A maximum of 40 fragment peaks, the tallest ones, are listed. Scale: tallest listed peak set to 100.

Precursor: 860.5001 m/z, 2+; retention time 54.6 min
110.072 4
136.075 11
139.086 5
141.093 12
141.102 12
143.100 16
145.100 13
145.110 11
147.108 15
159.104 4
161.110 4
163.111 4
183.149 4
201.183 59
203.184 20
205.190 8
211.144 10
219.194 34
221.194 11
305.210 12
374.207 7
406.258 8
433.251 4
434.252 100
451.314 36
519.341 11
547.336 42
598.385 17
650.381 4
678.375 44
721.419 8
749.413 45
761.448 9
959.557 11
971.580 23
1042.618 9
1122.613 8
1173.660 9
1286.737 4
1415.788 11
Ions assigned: y1 +K[+304.2054] 451.314 | y2 +F 598.385 | y3 +Y 761.448 | y5 +PL 971.580 | y6 +A 1042.618 | y7 +M 1173.660 | y8 +I 1286.737 | b1 +[+304.2054]-E 434.252 | b2 +I 547.336 | b3 +M 678.375 | b4 +A 749.413 | b6 +PL 959.557 | b7 +Y 1122.613 | a1 406.258 | a2 519.341 | a3 650.381 | a4 721.419 | PL-CO internal 183.149 | PL internal 211.144 | PLY internal 374.207 | Imm-Y 136.075 | tag ion 305.210
Proposed sequence: [+304.2054]-EIMAPLYFK[+304.2054]
P(correct): 0.99
PTMs: an iTRAQ 8-plex tag on the N-terminus and an iTRAQ 8-plex tag on K9 | Chemical formula: C68[13C]14H130N16[15N]2O19S | Precursor error: -2.0 ppm | Intensity explained: 64% | Protein match: Acetohydroxy-acid reductoisomerase (PCOR1329_LOCUS66283, A0ABN9WGG9) | Location: 144-152 | Observed mass: 1718.986 Da

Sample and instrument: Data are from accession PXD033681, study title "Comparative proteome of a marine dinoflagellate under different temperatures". Species: Prorocentrum donghaiense. Sample conditions: material: cells; medium: K medium in filtered seawater (30 psu); itraq mix: 19, 22, 25 and 28 °C, two biological replicates each. Peptides were produced with trypsin as the protease. The mass spectrometer used was Q Exactive, with HCD as the fragmentation method.